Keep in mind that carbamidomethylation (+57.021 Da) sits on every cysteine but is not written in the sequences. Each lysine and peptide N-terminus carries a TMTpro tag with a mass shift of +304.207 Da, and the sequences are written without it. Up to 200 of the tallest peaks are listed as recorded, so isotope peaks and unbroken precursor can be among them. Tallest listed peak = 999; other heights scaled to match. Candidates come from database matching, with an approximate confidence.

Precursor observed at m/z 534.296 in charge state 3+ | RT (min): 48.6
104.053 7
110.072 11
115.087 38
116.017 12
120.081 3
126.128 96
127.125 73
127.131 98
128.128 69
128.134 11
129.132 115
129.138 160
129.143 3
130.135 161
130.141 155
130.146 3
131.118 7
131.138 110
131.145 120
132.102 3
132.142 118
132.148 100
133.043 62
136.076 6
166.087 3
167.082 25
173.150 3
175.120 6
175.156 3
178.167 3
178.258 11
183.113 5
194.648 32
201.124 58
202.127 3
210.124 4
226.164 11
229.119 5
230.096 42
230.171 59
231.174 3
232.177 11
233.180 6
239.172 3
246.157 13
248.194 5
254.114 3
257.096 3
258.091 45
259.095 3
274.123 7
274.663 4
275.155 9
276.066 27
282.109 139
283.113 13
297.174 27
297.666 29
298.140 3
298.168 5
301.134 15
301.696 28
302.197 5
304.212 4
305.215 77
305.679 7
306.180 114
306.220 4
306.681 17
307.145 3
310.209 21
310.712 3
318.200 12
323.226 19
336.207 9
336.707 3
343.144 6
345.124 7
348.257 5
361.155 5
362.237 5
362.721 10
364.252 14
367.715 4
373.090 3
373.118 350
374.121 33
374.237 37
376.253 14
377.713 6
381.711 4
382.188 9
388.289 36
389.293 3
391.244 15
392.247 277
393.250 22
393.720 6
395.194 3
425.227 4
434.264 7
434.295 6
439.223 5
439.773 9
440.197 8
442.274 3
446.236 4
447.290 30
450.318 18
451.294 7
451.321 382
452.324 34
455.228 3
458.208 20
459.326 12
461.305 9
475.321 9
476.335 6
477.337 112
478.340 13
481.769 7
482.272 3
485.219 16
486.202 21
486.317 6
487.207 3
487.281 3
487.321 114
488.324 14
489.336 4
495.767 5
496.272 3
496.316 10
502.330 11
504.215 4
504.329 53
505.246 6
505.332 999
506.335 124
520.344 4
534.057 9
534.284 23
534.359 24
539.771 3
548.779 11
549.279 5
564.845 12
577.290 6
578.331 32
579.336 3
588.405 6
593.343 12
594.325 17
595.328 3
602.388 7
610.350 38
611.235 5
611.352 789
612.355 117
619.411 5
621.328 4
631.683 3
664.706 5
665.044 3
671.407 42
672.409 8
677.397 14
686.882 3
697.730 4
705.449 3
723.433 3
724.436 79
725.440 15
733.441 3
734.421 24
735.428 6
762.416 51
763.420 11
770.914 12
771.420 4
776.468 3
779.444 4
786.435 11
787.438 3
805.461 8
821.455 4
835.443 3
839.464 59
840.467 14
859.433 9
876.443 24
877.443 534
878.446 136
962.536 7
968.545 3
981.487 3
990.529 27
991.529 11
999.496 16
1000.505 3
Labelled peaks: 126.13 = reporter ion, 127.13 = reporter ion, 127.13 = reporter ion, 128.13 = reporter ion, 128.13 = reporter ion, 129.13 = reporter ion, 129.14 = reporter ion, 129.14 = reporter ion, 130.14 = reporter ion, 130.14 = reporter ion, 130.15 = reporter ion, 131.14 = reporter ion, 131.15 = reporter ion, 132.14 = reporter ion, 132.15 = reporter ion, 133.04 = imm C(cam), 201.12 = internal DI-CO, 202.13 = internal DI-CO isotope, 226.16 = y1++, 229.12 = internal DI, 230.10 = internal PC-CO, 258.09 = internal PC, 259.10 = internal PC isotope, 274.12 = internal IC, 276.07 = internal CD, 297.67 = y2-NH3++, 298.17 = y2-NH3++ isotope, 305.22 = tag ion, 306.18 = y2++, 306.22 = tag ion isotope, 306.68 = y2++ isotope, 362.72 = y3++, 364.25 = a1, 373.12 = internal PCD, 374.12 = internal PCD isotope, 392.25 = b1, 393.25 = b1 isotope, 434.30 = y1-NH3, 451.32 = y1, 452.32 = y1 isotope, 477.34 = a2, 478.34 = a2 isotope, 486.20 = internal LPCD, 487.21 = internal LPCD isotope, 487.32 = b2-H2O, 488.32 = b2-H2O isotope, 505.33 = b2, 506.34 = b2 isotope, 539.77 = y6-H2O++, 548.78 = y6++, 549.28 = y6++ isotope, 593.34 = y2-H2O, 594.33 = y2-NH3, 595.33 = y2-NH3 isotope, 602.39 = b3, 611.35 = y2, 612.36 = y2 isotope, 724.44 = y3, 725.44 = y3 isotope, 734.42 = a4, 735.43 = a4 isotope, 762.42 = b4, 763.42 = b4 isotope, 821.46 = y4-H2O, 839.46 = y4, 840.47 = y4 isotope, 859.43 = b5-H2O, 877.44 = b5, 878.45 = b5 isotope, 962.54 = a6, 981.49 = y5-H2O, 990.53 = b6, 991.53 = b6 isotope, 999.50 = y5, 1000.51 = y5 isotope
Proposed peptides:
#1 SLPCDICK (99%)
Modified residues: only the fixed ones; Calculated monoisotopic mass: 1599.8610 Da; Share of listed intensity explained: 82%; Backbone bonds with an ion: 7 of 7; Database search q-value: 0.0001; Source protein: Prosaposin (Psap, Q61207); Observed mass: 1599.866 Da

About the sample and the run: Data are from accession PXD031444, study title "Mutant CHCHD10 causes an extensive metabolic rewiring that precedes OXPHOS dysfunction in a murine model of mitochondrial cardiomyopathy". The sample comes from Mus musculus. The sample: material: heart. The proteins were cleaved with trypsin. Instrument: Orbitrap Fusion Lumos, HCD.